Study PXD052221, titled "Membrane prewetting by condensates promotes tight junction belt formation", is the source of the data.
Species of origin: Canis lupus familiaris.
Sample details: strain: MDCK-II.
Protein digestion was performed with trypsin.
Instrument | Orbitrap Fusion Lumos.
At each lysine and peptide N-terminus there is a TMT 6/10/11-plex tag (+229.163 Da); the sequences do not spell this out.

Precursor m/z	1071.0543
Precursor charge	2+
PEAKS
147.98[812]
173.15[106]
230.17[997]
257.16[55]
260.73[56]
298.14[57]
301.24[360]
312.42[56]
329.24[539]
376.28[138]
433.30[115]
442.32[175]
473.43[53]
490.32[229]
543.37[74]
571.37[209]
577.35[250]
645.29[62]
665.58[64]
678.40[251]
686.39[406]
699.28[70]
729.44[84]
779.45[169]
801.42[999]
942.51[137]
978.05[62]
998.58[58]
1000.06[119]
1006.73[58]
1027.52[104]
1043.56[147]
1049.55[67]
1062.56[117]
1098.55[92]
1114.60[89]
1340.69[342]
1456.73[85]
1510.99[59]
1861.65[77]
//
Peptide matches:
#1 VLEDDPEATYTTSGGK, almost certain
Calculated monoisotopic mass: 2140.0941 Da; Error: -0.0 ppm; Explained intensity: 74%; Bond coverage: 14 of 15; Measured neutral mass: 2140.094 Da
Assigned peaks: 230.17 = cleaved tag, 298.14 = internal PEA, 301.24 = a1, 329.24 = b1, 376.28 = y1, 433.30 = y2, 442.32 = b2, 490.32 = y3, 543.37 = a3, 571.37 = b3, 577.35 = y4, 678.40 = y5, 686.39 = b4, 779.45 = y6, 801.42 = b5, 942.51 = y7, 1027.52 = b7, 1043.56 = y8, 1098.55 = b8, 1114.60 = y9, 1340.69 = y11